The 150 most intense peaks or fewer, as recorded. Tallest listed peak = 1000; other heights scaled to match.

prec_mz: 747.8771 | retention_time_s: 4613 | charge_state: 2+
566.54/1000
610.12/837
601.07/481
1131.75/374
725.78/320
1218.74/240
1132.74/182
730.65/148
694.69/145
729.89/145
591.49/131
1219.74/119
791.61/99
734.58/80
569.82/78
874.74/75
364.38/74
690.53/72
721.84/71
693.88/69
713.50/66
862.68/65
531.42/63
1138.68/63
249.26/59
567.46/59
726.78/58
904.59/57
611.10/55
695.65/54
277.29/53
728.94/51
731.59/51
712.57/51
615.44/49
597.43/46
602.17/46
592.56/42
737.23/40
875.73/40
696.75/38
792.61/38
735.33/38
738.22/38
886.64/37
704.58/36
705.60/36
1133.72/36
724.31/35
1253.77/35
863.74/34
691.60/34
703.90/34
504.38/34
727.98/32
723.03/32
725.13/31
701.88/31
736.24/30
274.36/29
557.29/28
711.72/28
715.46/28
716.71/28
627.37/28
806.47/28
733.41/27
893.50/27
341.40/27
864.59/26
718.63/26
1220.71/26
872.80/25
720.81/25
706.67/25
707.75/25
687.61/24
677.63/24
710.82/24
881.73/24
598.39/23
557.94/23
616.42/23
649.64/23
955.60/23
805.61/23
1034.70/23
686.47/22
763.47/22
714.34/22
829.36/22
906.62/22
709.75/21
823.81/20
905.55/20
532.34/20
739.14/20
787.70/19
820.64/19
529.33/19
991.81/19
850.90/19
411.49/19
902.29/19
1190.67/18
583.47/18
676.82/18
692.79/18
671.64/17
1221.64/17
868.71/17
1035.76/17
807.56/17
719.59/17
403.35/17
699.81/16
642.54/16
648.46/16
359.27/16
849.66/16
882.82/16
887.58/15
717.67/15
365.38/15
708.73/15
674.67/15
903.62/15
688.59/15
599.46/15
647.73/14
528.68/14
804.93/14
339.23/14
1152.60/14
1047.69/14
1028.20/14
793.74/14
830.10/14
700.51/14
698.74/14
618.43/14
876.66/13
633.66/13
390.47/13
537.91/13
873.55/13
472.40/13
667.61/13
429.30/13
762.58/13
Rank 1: YLSPD[Carbamidomethyl]ATVSTEVR (strong)
PTMs: carbamidomethylation on D5
Calculated monoisotopic mass: 1493.7362 Da
Mass error: +2.3 ppm
Protein: Adipocyte enhancer-binding protein 1 (AEBP1, Q8IUX7)
Protein positions: 733-745
Organism: Homo sapiens
Neutral mass: 1493.740 Da
Residues whose order the peaks leave open: Y1-L2, T10-E11, V12-R13
Labelled peaks: a2 at 249.26, y2 at 274.36, b2 at 277.29, b3 at 364.38, b3 iso1 at 365.38, y4 at 504.38, y10(2+) at 566.54, y5 at 591.49, y5 iso1 at 592.56, y11-18(2+) at 601.07, y11(2+) at 610.12, b5-18 at 615.44, b5-18 iso1 at 616.42, b6-18 at 686.47, y6 at 690.53, y6 iso1 at 691.60, b6 at 704.58, y7 at 791.61, y7 iso1 at 792.61, b7 at 805.61, y8 at 862.68, y8 iso1 at 863.74, b8-18 at 886.64, b8-18 iso1 at 887.58, b8 at 904.59, b8 iso1 at 905.55, y9 at 1034.70, y9 iso1 at 1035.76, y10 at 1131.75, y10 iso1 at 1132.74, y11 at 1218.74, y11 iso1 at 1219.74

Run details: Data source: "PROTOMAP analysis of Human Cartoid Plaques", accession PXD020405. This sample is of Homo sapiens origin. Sample conditions: material: carotid atherosclerotic plaque tissue; clinical group: carotid atherosclerosis; method: SDS-PAGE in-gel tryptic digest, label-free LC-MS/MS; fraction: gel band 1. The sample was digested using trypsin. Fragmentation technique: CID. Expect fragment mass errors of up to 0.5 m/z.